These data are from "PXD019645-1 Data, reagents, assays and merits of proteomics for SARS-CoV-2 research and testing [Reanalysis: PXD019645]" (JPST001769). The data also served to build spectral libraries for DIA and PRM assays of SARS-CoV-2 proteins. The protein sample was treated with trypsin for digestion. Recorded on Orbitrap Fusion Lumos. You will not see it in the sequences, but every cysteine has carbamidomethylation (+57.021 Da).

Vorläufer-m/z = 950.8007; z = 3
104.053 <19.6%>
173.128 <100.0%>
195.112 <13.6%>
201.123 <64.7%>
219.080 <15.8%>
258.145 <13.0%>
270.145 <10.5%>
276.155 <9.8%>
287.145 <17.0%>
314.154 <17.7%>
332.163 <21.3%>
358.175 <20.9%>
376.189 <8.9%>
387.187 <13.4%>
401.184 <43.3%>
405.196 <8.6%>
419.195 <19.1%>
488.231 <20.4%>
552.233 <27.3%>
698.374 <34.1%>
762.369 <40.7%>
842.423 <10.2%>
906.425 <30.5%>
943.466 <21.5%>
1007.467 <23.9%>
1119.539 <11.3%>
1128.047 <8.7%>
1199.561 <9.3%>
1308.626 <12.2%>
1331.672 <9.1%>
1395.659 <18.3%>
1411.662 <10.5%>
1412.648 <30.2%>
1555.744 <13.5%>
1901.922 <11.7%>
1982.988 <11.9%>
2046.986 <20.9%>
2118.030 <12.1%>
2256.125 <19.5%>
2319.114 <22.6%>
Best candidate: SLMSISNAGSGLLSHSSTLTGSPIM[+15.9949]EEK
Conf.: near certain, 99%
Next best: none found
Formula: C118H200N32O45S2
Calculated mass: 2849.3787 Da
Precursor error: +0.6 ppm
Intensity explained: 78%
Bond coverage: 14 of 27
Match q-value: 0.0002
Precursor neutral mass: 2849.380 Da
Residues whose order the peaks leave open: S1-L2, S6-N7, G9-H15, S17-L19, G21-S22, P23-I24, E27-K28
Marked peaks:
104.053 <19.6%> imm. M
173.128 <100.0%> a2
195.112 <13.6%> unknown
201.123 <64.7%> b2
219.080 <15.8%> internal MS
258.145 <13.0%> y2-H2O
270.145 <10.5%> unknown
276.155 <9.8%> y2
287.145 <17.0%> unknown
314.154 <17.7%> b3-H2O
332.163 <21.3%> b3
358.175 <20.9%> unknown
376.189 <8.9%> unknown
387.187 <13.4%> y3-H2O
401.184 <43.3%> b4-H2O
405.196 <8.6%> y3
419.195 <19.1%> b4
488.231 <20.4%> y4-CH4SO
552.233 <27.3%> y4
698.374 <34.1%> y6-CH4SO
762.369 <40.7%> y6
842.423 <10.2%> y8-CH4SO
906.425 <30.5%> y8
943.466 <21.5%> y18-NH3(2+)
1007.467 <23.9%> y9
1119.539 <11.3%> unknown
1128.047 <8.7%> unknown
1199.561 <9.3%> unknown
1308.626 <12.2%> y12
1331.672 <9.1%> y13-CH4SO
1395.659 <18.3%> y13
1411.662 <10.5%> unknown
1412.648 <30.2%> unknown
1555.744 <13.5%> unknown
1901.922 <11.7%> unknown
1982.988 <11.9%> y20-CH4SO
2046.986 <20.9%> y20
2118.030 <12.1%> y21
2256.125 <19.5%> unknown
2319.114 <22.6%> y23